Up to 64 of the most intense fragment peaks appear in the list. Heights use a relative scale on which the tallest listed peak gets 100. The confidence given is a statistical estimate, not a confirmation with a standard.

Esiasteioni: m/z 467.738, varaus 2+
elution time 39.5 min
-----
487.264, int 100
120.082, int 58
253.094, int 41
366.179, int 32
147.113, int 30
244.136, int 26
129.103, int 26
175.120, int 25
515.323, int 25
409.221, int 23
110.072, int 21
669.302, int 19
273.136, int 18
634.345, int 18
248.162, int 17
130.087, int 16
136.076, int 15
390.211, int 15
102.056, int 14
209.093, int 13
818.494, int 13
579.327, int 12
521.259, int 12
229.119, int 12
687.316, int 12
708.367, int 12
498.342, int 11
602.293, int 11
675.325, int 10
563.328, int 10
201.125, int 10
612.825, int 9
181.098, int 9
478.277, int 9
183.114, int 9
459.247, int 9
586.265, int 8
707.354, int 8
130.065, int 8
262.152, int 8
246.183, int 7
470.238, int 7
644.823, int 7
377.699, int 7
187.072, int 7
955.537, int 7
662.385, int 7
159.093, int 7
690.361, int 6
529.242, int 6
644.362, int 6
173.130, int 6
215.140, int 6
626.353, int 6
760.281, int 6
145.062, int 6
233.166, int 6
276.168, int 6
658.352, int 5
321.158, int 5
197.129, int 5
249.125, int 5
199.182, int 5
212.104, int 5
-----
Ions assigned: 147.11 y1 +K; 248.16 y2 +T; 521.26 y5 +SAD; 634.35 y6 +L; 687.32 b6; 129.10 y1-H2O; 130.09 y1-NH3; 669.30 b6-H2O; 273.14 a2; 159.09 immonium W
Matches:
- NWLSADTK: moderate, 80%
- EPEGIFSR: very weak, 10%
Observed mass: 933.461 Da
Probably co-isolated: DHLYGTLDPNTR, 3+, precursor 467.90. Ions: 175.12 y1; 253.09 b2; 276.17 y2; 366.18 b3; 390.21 y3; 487.26 y4; 529.24 b4; 586.27 b5; 602.29 y5

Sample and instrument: Organism of origin: Homo sapiens. Sample conditions: strain: U-2 OS; material: cells. Digestion protease: trypsin. Setup: Q Exactive HF, HCD.